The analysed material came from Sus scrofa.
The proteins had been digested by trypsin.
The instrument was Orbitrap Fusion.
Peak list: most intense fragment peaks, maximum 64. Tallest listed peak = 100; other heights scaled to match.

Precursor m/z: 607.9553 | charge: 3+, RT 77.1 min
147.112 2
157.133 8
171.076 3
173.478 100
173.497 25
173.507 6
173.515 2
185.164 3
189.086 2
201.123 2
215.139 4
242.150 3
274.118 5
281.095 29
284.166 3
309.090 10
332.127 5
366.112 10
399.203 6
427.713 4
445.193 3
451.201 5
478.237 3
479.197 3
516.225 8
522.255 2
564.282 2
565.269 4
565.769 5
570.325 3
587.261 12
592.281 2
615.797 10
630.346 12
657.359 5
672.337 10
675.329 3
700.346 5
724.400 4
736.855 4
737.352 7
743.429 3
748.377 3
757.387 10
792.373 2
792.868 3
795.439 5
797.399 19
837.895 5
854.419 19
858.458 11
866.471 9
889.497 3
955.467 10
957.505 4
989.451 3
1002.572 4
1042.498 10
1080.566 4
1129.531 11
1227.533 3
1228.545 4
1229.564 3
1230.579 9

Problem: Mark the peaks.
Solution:
ion	m/z
y1 +K	147.112
y4 +AC(cm)H	516.225
y5 +A	587.261
y6 +L	700.346
y7 +P	797.399
y7²⁺	399.203
y8 +G	854.419
y8²⁺	427.713
y9 +T	955.467
y9²⁺	478.237
y10 +S	1042.498
y11 +S	1129.531
y11²⁺	565.269
y12 +T	1230.579
y12²⁺	615.797
y13²⁺ +L	672.337
y15²⁺ +GL	757.387
y16²⁺ +C(cm)	837.895
b2 +FC(cm)	309.090
b3 +G	366.112
b4 +L	479.197
b5 +L	592.281
y15-H2O²⁺	748.377
a2	281.095
a4	451.201
a5	564.282
TS-H2O internal	171.076
TS internal	189.086
LT internal	215.139
C(cm)GL internal	332.127
y11²⁺ 13C	565.769

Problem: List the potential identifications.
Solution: FC(cm)GLLTSSTGPLAAC(cm)HK (near certain, 99%)

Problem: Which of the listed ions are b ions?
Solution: b2, b3, b4 and b5.